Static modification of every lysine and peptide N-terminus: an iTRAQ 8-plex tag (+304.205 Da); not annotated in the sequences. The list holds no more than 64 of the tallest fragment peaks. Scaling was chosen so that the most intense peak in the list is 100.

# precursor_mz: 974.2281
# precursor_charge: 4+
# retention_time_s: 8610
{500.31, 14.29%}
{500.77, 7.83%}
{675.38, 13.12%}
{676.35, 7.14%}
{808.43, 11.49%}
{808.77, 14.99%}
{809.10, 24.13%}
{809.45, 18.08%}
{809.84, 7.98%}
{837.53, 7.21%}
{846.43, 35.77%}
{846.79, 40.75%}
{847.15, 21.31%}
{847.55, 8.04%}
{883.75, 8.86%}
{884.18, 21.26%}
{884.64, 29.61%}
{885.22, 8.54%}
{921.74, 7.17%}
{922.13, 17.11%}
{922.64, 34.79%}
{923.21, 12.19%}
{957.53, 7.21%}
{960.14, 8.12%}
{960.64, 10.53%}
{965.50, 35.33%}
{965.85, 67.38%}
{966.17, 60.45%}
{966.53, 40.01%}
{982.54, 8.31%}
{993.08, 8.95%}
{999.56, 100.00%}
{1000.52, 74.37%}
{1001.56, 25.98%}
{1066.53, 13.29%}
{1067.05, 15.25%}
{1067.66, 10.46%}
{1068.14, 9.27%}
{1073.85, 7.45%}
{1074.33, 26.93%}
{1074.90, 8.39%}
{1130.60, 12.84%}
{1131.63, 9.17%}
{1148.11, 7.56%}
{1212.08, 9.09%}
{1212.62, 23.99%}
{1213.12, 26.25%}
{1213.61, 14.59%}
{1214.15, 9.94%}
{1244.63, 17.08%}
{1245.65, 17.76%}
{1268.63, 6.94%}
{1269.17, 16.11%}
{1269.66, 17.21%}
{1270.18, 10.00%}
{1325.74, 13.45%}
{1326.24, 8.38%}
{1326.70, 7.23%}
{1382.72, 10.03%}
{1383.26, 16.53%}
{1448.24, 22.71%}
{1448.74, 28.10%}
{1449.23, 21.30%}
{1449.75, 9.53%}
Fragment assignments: 675.38 [y5], 999.56 [y8], 500.31 [y8++], 1130.60 [y9], 1244.63 [y10], 957.53 [b11++], 993.08 [b12++], 1066.53 [b13++], 1148.11 [b14++], 1212.62 [b15++], 1269.17 [b16++], 1325.74 [b17++], 1382.72 [b18++], 1448.24 [b19++ or y21-H2O++], 676.35 [y5 isotope], 1000.52 [y8 isotope], 1131.63 [y9 isotope]
First choice: ADN(deam)NFNKEQQN(deam)AFYEILNMPNLNEEQR
Chance of being right: 0.10
Also possible: ADNN(deam)FNKEQQN(deam)AFYEILNMPNLNEEQR (0.05); ADNNFN(deam)KEQQN(deam)AFYEILNMPNLNEEQR (0.05); ADNNFNKEQQ(deam)N(deam)AFYEILNMPNLNEEQR (0.05)
The site of the modification is ambiguous.
Neutral mass: 3892.883 Da

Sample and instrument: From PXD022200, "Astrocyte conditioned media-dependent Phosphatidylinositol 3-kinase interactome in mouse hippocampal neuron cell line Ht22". The sample derives from Mus musculus. Light formalin crosslinking, p85 PI3K immunoprecipitation, urea denaturation, TCEP/4-vinylpyridine, trypsin digest, iTRAQ 8plex, pooled; C18 pH 2 cleanup plus high-pH RP fractions; 260-min nano-LC C18, Orbitrap Fusion SPS-MS3 reporter quantification. Conditions of this sample: strain: Ht22; material: cells; extract: PI3K p85 immunoprecipitate; mixed channels: astrocyte conditioned media x3, cell-free media x3, blocking-peptide negative control. Peptides were produced with trypsin as the protease. Which instrument and fragmentation? Orbitrap Fusion and CID. The fragment scans are low resolution (about ±0.5 m/z).